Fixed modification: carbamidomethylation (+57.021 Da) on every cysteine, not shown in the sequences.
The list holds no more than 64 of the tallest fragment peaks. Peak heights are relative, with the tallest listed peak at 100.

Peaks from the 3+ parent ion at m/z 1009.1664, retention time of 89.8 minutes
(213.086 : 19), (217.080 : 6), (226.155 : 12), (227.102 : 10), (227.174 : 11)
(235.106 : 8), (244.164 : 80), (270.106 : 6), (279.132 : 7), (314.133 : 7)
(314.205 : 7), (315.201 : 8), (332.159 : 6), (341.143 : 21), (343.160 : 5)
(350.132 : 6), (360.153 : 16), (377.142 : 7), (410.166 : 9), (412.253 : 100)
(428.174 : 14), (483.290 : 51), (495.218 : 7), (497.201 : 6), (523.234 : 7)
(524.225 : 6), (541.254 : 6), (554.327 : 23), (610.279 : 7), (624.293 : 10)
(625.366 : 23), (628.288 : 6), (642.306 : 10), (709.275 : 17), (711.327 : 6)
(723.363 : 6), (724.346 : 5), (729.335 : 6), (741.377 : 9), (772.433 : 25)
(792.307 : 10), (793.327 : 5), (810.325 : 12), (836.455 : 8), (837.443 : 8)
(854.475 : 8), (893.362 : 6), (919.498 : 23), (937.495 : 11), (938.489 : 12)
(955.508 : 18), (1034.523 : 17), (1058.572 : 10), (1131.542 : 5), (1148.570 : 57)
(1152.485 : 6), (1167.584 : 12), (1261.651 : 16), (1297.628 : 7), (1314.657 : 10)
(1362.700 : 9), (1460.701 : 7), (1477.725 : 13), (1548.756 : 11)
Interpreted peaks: 244.164: y2+ +PK, 315.201: y3+ +A, 412.253: y4+ +P, 483.290: y5+ +A, 554.327: y6+ +A, 625.366: y7+ +A, 772.433: y8+ +F, 919.498: y9+ +F, 1034.523: y10+ +D, 1148.570: y11+ +N, 1261.651: y12+ +I, 1362.700: y13+ +T, 227.174: b2+ +LL, 314.205: b3+ +S, 741.377: b7+, 955.508: b9+ +IT, 1167.584: b11+ +PD, 1314.657: b12+ +F, 1477.725: b13+ +Y, 1548.756: b14+ +A, 226.155: y2-H2O+, 1131.542: y11-NH3+, 723.363: b7-H2O+, 724.346: b7-NH3+, 836.455: b8-H2O+, 937.495: b9-H2O+, 938.489: b9-NH3+, 1297.628: b12-NH3+, 1460.701: b13-NH3+, 213.086: internal PD, 217.080: internal DT, 227.102: internal PE, 235.106: internal YA, 314.133: internal SPE, 341.143: internal PEN, 343.160: internal IND, 350.132: internal YAD, 360.153: internal PDF, 377.142: internal NDF, 428.174: internal SPEN, 497.201: internal DFYA, 642.306: internal PENSIT, 709.275: internal PDFYAD
Candidate peptides:
1. LLSPENSITPDFYADTINDFFAAAPAPK, 0.99
PTMs: none; Molecular formula: C140H205N31O44; Intensity explained: 83%; Backbone bonds with an ion: 20 of 27; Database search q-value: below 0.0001; Species: Phaeodactylum tricornutum; Precursor neutral mass: 3024.477 Da

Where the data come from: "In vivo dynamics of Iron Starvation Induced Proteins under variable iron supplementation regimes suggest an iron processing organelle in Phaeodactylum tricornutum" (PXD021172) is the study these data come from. Sample origin: Phaeodactylum tricornutum. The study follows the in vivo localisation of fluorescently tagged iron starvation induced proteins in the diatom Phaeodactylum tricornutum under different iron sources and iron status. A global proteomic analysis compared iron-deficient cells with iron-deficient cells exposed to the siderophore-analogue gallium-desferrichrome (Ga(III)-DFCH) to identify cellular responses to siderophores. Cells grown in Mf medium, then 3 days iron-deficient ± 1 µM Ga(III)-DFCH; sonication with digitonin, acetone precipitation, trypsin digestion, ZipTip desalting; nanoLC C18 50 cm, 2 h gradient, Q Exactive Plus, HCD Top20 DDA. Sample details: material: cells. Proteolysis: trypsin. The measurements were made on Q Exactive Plus.